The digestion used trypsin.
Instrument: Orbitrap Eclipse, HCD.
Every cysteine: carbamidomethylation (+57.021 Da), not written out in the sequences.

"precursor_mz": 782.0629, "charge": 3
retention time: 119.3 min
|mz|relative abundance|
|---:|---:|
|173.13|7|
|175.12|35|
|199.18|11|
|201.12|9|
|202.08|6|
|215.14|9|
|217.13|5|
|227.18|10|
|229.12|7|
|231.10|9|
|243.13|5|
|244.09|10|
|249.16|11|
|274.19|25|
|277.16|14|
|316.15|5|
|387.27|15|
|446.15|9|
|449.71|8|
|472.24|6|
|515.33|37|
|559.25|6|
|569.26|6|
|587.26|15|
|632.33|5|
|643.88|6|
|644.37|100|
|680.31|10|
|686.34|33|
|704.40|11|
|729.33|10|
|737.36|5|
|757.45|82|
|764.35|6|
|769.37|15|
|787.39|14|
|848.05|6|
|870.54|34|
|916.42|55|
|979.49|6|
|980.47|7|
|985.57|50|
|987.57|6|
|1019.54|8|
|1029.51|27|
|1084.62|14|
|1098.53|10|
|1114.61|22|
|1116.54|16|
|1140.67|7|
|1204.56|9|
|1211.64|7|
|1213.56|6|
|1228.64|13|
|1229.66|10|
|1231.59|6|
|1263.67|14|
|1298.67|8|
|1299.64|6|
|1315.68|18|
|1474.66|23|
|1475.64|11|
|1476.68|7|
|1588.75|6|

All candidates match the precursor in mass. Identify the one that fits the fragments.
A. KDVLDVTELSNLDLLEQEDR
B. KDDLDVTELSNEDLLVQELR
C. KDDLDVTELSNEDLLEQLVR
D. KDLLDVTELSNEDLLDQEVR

Select C (KDDLDVTELSNEDLLEQLVR). Counting the matched b and y ions gives 2 for A, 17 for B, 20 for C and 5 for D.

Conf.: 99%
Peak labels: 173.13 [int VT-CO]; 175.12 [y_1]; 199.18 [int LL-CO]; 201.12 [int VT]; 202.08 [int SN]; 215.14 [int EL-CO]; 227.18 [int LL]; 229.12 [int DL]; 231.10 [int TE]; 243.13 [int EL]; 244.09 [int NE]; 274.19 [y_2]; 387.27 [y_3]; 449.71 [b_8-H2O++]; 472.24 [b_4]; 515.33 [y_4]; 569.26 [b_5-H2O]; 587.26 [b_5]; 644.37 [y_5]; 680.31 [b_12++]; 686.34 [b_6]; 729.33 [b_13-NH3++]; 757.45 [y_6]; 769.37 [b_7-H2O]; 787.39 [b_7]; 870.54 [y_7]; 916.42 [b_8]; 985.57 [y_8]; 1029.51 [b_9]; 1098.53 [b_10-H2O]; 1114.61 [y_9]; 1116.54 [b_10]; 1211.64 [y_10-NH3]; 1213.56 [b_11-NH3]; 1228.64 [y_10]; 1298.67 [y_11-NH3]; 1315.68 [y_11]; 1474.66 [b_13]